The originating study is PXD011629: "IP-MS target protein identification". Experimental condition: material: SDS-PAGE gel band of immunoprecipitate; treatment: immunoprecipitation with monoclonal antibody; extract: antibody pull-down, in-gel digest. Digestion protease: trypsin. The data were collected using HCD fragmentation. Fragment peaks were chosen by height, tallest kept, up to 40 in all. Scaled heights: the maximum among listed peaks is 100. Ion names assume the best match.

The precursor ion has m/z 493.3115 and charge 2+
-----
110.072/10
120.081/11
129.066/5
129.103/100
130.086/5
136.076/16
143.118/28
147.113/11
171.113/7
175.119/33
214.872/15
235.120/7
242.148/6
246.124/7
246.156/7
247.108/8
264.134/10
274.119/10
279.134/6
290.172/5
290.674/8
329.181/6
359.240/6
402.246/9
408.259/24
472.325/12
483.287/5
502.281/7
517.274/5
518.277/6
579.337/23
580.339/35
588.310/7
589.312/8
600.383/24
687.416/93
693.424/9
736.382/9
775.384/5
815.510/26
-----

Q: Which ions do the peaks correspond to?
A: y(1)+ at 175.119; y(2)+ at 246.156; y(3)+ at 359.240; y(4)+ at 472.325; y(5)+ at 600.383; y(6)+ at 687.416; y(7)+ at 815.510; y(7)++ at 408.259; b(2)+ at 171.113; a(2)+ at 143.118; int(SQL) at 329.181

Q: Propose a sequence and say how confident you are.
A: GLKSQLIAR
Certainty: secure, 99%

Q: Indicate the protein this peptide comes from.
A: Cell division cycle and apoptosis regulator protein 1 (CCAR1, Q8IX12, Homo sapiens), residues 657 to 665 (not unique: other genes encoding it, 1).

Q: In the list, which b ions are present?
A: b2.

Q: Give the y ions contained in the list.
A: y1, y2, y3, y4, y5, y6 and y7.

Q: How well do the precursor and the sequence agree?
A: Referenced to the computed m/z of 493.3113, the error is +0.4 ppm.